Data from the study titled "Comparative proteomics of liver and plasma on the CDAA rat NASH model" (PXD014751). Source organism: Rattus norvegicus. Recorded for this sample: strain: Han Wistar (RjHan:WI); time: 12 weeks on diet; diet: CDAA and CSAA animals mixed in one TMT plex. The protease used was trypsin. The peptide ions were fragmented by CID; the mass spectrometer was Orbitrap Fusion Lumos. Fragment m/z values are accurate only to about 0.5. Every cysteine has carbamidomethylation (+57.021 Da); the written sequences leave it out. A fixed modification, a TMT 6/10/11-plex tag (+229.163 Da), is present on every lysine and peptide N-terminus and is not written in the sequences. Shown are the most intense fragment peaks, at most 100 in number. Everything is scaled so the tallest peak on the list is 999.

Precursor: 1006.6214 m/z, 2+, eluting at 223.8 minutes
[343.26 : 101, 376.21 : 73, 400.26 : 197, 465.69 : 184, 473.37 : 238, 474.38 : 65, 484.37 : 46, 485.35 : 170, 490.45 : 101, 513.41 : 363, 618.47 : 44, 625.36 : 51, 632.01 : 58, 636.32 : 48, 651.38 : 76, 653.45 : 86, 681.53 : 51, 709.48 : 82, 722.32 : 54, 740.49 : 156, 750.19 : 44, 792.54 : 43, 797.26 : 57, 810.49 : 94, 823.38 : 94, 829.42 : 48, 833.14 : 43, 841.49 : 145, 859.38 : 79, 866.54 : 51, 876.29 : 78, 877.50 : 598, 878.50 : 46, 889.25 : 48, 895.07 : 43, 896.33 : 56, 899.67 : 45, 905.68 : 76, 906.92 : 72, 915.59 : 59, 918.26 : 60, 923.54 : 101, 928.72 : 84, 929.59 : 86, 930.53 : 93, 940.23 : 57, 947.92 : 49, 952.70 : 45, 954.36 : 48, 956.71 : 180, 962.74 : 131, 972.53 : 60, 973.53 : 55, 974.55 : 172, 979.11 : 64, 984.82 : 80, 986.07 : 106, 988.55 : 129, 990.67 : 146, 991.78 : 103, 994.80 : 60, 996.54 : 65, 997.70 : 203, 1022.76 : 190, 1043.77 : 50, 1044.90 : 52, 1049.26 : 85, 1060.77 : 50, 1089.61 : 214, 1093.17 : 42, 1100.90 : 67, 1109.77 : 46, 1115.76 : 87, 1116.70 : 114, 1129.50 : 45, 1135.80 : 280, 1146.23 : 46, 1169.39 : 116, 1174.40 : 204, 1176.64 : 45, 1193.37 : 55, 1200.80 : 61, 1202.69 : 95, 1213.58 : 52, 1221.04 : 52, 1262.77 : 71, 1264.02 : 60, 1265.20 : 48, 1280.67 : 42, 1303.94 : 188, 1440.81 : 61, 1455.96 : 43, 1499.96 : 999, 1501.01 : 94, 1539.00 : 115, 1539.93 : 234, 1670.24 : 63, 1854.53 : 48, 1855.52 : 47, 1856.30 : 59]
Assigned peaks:
343.26 → b1
376.21 → y1
400.26 → b2
485.35 → a3
513.41 → b3
651.38 → y4
681.53 → a5
709.48 → b5
792.54 → b6-H2O
810.49 → b6
877.50 → y6
878.50 → y6 iso1
905.68 → b7-H2O
923.54 → b7
972.53 → y7-H2O
990.67 → y7
991.78 → y7 iso1
994.80 → a8
997.70 → prec-H2O++
1022.76 → b8
1089.61 → y8
1135.80 → b9
1202.69 → y9
1303.94 → y10
1499.96 → y12
1501.01 → y12 iso1
Putative peptide: LGIPVTIVLPESTSK, 0.99
Chemical formula: C87[13C]8H164N18[15N]2O26; Precursor mass error: -2.6 ppm; Matched intensity: 45%; Backbone bonds with an ion: 10 of 14; From protein: Serine dehydratase-like (Sdsl, A0A6N3IN21); Organism: Rattus norvegicus; Measured neutral mass: 2011.228 Da